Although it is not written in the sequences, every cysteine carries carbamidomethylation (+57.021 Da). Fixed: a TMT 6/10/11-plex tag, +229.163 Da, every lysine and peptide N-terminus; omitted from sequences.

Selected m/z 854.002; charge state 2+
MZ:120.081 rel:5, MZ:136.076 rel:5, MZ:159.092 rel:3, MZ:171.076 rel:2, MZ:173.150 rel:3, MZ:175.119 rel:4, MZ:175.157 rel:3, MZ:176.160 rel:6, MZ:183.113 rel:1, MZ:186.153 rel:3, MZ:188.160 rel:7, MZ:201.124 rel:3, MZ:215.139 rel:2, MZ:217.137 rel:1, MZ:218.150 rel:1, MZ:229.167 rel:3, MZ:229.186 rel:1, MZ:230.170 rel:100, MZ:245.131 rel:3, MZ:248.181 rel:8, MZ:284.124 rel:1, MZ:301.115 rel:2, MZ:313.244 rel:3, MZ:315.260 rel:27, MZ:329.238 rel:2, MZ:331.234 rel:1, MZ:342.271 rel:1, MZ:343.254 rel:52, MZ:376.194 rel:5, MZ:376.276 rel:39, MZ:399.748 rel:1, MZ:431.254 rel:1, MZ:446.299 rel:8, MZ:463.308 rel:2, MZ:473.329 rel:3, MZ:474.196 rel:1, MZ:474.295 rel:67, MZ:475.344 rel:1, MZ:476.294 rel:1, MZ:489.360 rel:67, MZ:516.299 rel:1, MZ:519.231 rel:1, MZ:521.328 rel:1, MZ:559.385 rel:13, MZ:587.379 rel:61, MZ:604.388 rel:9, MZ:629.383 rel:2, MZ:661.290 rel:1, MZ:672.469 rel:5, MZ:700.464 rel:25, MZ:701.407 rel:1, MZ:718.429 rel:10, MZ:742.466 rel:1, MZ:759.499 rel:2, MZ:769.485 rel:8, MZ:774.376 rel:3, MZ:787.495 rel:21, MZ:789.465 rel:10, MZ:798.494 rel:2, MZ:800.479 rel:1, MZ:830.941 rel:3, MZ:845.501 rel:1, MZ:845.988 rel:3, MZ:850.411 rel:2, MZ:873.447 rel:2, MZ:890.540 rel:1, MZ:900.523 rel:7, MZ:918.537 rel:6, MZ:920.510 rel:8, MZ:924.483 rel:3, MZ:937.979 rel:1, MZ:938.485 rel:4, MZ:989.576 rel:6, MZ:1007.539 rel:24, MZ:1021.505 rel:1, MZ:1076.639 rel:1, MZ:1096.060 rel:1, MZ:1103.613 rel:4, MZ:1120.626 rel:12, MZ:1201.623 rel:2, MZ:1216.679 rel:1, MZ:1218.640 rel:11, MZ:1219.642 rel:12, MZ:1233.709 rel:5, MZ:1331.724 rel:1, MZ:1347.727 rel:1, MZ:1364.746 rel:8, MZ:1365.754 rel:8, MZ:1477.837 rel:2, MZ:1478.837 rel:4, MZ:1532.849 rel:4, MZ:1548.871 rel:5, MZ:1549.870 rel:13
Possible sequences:
1. LMLISMANDLK: 99%
Molecular formula: C70[13C]8H137N15[15N]2O20S2; Calculated mass: 1705.9876 Da; Intensity explained: 82%; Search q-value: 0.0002; From protein: Dehydrogenase/reductase SDR family member 7 (DHRS7, Q9Y394); Residues: 272-282; Stretches of unproven order: none
Peak identities:
m/z 183.113: internal IS-H2O
m/z 201.124: internal IS
m/z 217.137: internal ML-CO
m/z 230.170: whole tag
m/z 245.131: internal ML
m/z 301.115: internal AND
m/z 315.260: a1
m/z 343.254: b1
m/z 376.276: y1
m/z 446.299: a2
m/z 474.295: b2
m/z 489.360: y2
m/z 559.385: a3
m/z 587.379: b3
m/z 604.388: y3
m/z 672.469: a4
m/z 700.464: b4
m/z 701.407: y4-NH3
m/z 718.429: y4
m/z 759.499: a5
m/z 769.485: b5-H2O
m/z 787.495: b5
m/z 789.465: y5
m/z 890.540: a6
m/z 900.523: b6-H2O
m/z 918.537: b6
m/z 920.510: y6
m/z 989.576: b7
m/z 1007.539: y7
m/z 1103.613: b8
m/z 1120.626: y8
m/z 1201.623: b9-NH3
m/z 1216.679: y9-NH3
m/z 1218.640: b9
m/z 1219.642: b9 M+1
m/z 1233.709: y9
m/z 1331.724: b10
m/z 1347.727: y10-NH3
m/z 1364.746: y10
m/z 1365.754: y10 M+1

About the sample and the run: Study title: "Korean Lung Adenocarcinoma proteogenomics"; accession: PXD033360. The sample was taken from Homo sapiens. Experimental condition: material: lung tissue; clinical group: never-smoker lung adenocarcinoma without EGFR or ALK alteration; extract: tryptic peptides, high-pH reversed-phase fraction, global proteome; fraction: 9. Proteolysis: trypsin. Note that the data were acquired on Q Exactive with HCD fragmentation.